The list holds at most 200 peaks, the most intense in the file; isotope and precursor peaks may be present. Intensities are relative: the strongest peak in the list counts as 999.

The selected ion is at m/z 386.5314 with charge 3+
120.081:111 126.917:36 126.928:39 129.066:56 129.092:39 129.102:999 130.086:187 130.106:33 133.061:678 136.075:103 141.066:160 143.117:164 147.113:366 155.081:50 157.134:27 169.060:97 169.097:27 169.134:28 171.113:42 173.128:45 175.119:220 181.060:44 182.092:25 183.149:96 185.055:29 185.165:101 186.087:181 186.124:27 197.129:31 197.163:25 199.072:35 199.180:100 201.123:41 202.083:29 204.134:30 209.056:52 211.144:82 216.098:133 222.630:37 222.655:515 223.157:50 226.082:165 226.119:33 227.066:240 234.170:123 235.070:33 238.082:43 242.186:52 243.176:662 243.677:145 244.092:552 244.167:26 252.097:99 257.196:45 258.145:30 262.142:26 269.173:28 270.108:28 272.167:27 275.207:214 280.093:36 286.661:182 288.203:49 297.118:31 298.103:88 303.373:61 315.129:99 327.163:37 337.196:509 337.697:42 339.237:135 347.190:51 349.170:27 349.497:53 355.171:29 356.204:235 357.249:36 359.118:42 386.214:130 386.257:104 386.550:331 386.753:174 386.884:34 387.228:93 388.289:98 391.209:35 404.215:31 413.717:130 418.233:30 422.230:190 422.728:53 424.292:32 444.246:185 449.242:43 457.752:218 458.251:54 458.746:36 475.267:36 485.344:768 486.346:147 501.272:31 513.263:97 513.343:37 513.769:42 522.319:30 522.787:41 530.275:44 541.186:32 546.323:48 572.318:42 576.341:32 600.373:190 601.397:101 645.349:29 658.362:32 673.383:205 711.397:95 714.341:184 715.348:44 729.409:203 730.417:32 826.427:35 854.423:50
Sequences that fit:
1. DQANEDPLKK	99%
Chemical formula: C48H80N14O19; Monoisotopic mass: 1156.5724 Da; Precursor mass error: -0.0 ppm; Bonds covered: 8 of 9; Protein: RNA-binding protein Musashi-like 2 (Msi2, A0A2B4SZY0); Protein positions: 4-13; Organism: Stylophora pistillata; Measured neutral mass: 1156.572 Da; Cleavage: one end was not made by the enzyme
Assigned peaks: y1-H2O 129.102, y1-NH3 130.086, y1-H2O isotope 130.106, y1 147.113, internal PL-CO 183.149, internal AN 186.087, internal PL 211.144, a2 216.098, b2-H2O 226.082, b2-NH3 227.066, internal LK 242.186, y4^2+ 243.176, y4^2+ isotope 243.677, b2 244.092, y2-H2O 257.196, y2 275.207, b3-H2O 297.118, b3-NH3 298.103, b3 315.129, internal PLK 339.237, y6-H2O^2+ 356.204, internal NED 359.118, y3 388.289, y7-NH3^2+ 413.717, y7^2+ 422.230, y7^2+ isotope 422.728, y8^2+ 457.752, y8^2+ isotope 458.251, y4 485.344, y4 isotope 486.346, y9-NH3^2+ 513.263, y9-NH3^2+ isotope 513.769, b5-NH3 541.186, y5 600.373, y6-H2O 711.397, y6 729.409, y6 isotope 730.417, y7-NH3 826.427

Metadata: Protein digestion was performed with trypsin. Fragmentation: HCD.